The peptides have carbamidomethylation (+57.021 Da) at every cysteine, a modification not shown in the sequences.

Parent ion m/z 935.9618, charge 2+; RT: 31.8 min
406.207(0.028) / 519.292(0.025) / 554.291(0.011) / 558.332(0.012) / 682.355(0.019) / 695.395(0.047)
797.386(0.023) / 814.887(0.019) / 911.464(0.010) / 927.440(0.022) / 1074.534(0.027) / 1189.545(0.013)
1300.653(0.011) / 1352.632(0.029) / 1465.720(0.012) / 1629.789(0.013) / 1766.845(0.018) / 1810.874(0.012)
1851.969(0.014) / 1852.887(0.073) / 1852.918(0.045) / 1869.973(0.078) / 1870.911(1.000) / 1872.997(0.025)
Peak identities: 558.332 = y5; 695.395 = y6; 911.464 = y8; 1074.534 = y9; 1189.545 = y10; 1352.632 = y11; 1465.720 = y12; 814.887 = y13(2+); 406.207 = b3; 519.292 = b4; 682.355 = b5; 797.386 = b6; 927.440 = precursor-NH3(2+); 1870.911 = precursor
Hits:
- NKYIYN[+0.9840]YTDHLGNVR: almost certain, 99%
PTMs: deamidation on N6
Formula: C84H123N23O26
Theoretical neutral mass: 1869.9010 Da
Mass error: +4.3 ppm
Matched intensity: 81%
Backbone bonds with an ion: 8 of 14
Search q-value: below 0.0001

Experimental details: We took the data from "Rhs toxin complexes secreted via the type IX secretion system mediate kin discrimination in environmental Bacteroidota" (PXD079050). This one is from Chryseobacterium nematophagum. Enzyme used for proteolysis: trypsin. Instrument of acquisition: timsTOF HT.